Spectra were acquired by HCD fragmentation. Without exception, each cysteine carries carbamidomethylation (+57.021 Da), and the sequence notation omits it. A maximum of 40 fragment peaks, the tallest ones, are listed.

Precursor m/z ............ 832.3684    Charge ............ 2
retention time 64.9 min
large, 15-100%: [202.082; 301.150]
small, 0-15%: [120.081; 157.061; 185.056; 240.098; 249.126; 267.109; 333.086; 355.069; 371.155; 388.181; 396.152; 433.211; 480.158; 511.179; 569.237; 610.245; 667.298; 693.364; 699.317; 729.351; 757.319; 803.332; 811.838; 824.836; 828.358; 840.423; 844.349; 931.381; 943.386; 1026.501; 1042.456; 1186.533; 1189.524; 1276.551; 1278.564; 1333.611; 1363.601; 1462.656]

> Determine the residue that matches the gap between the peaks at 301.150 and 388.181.
For a gap of 87.031, the match is serine (S), with residue mass 87.032.

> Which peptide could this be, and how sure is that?
SNVSSFVDEHEPSMV
Confidence: 99%

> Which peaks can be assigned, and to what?
- 120.081: F immonium
- 185.056: b2-NH3
- 202.082: b2
- 249.126: y2
- 267.109: int. EH
- 301.150: b3
- 371.155: b4-NH3
- 388.181: b4
- 396.152: int. EHE
- 433.211: y4
- 511.179: int. DEHE
- 699.317: y6
- 828.358: y7
- 943.386: y8
- 1042.456: y9
- 1189.524: y10
- 1276.551: y11
- 1363.601: y12
- 1462.656: y13

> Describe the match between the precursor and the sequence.
Theoretical m/z 832.3671; mass error +1.6 ppm.

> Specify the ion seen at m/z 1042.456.
m/z 1042.456 is due to y9, that is, the last 9 residues (VDEHEPSMV), charge 1+.

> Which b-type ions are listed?
b2, b3 and b4.